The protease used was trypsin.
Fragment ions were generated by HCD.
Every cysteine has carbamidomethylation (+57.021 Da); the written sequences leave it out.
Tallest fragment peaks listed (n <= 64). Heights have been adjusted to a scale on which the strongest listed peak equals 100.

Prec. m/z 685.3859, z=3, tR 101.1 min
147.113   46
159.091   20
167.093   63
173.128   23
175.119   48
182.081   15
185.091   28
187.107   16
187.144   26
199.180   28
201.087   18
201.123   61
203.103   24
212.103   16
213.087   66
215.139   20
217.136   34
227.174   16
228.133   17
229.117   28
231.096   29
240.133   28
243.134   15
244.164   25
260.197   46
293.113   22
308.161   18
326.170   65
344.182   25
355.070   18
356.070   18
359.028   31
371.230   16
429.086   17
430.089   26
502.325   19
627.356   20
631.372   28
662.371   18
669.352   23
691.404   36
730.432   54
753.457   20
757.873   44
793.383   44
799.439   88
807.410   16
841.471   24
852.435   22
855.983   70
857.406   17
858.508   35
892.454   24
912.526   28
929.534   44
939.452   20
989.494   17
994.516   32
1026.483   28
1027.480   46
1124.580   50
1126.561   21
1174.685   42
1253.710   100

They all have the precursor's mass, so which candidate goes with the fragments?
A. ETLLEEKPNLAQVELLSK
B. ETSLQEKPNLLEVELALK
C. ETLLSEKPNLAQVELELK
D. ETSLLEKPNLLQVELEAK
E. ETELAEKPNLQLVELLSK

C
The b and y ion matches total 6 for A, 4 for B, 15 for C, 7 for D and 3 for E.

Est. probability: 99%
Ions assigned:
147.113: y1
260.197: y2
502.325: y4
631.372: y5
730.432: y6
858.508: y7
929.534: y8
1253.710: y11
627.356: y11 2+
691.404: y12 2+
799.439: y14 2+
855.983: y15 2+
912.526: y16 2+
231.096: b2
344.182: b3
371.230: y3-H2O
841.471: y7-NH3
213.087: b2-H2O
326.170: b3-H2O
994.516: b9-H2O
203.103: a2
173.128: internal LS-CO
187.144: internal TL-CO
199.180: internal LL-CO
201.123: internal LS
212.103: internal PN
215.139: internal TL
227.174: internal LL
228.133: internal NL
229.117: internal VE
243.134: internal EL